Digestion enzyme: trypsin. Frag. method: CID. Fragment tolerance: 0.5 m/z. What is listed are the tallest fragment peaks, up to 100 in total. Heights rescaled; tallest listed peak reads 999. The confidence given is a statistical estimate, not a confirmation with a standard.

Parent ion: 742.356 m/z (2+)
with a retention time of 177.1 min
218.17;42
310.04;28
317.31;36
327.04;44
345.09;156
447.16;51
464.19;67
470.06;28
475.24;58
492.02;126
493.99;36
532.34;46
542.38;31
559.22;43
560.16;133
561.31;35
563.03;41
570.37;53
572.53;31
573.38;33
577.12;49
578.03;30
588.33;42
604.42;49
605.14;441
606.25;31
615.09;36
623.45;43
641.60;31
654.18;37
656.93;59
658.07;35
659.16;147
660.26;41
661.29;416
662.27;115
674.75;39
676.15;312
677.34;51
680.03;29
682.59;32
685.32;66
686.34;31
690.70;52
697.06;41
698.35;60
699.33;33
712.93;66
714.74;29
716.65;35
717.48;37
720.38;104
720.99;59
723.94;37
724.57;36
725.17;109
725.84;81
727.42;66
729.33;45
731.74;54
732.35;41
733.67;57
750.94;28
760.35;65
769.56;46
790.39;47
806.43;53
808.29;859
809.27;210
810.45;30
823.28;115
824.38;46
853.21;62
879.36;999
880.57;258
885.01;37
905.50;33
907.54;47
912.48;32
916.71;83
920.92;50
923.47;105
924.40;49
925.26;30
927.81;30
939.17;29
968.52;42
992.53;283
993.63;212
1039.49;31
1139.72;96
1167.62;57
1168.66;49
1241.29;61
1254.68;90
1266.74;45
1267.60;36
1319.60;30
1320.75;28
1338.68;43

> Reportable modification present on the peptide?
Negative.

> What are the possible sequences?
NDDFLAFTNEVAK
Match confidence: 99%

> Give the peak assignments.
218.17 (y2) | 327.04 (b3-18) | 345.09 (b3) | 464.19 (a4) | 492.02 (b4) | 560.16 (y5) | 561.31 (y5 iso1) | 577.12 (a5) | 605.14 (b5) | 606.25 (b5 iso1) | 659.16 (b6-17) | 660.26 (b6-17 iso1) | 661.29 (y6) | 662.27 (y6 iso1) | 676.15 (b6) | 677.34 (b6 iso1) | 790.39 (y7-18) | 808.29 (y7) | 809.27 (y7 iso1) | 823.28 (b7) | 824.38 (b7 iso1) | 879.36 (y8) | 992.53 (y9) | 993.63 (y9 iso1) | 1139.72 (y10) | 1254.68 (y11) | 1319.60 (b12-18) | 1320.75 (b12-18 iso1)

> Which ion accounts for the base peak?
The peak at m/z 879.36 comes from y8, that is, the last 8 residues (AFTNEVAK), charge 1+.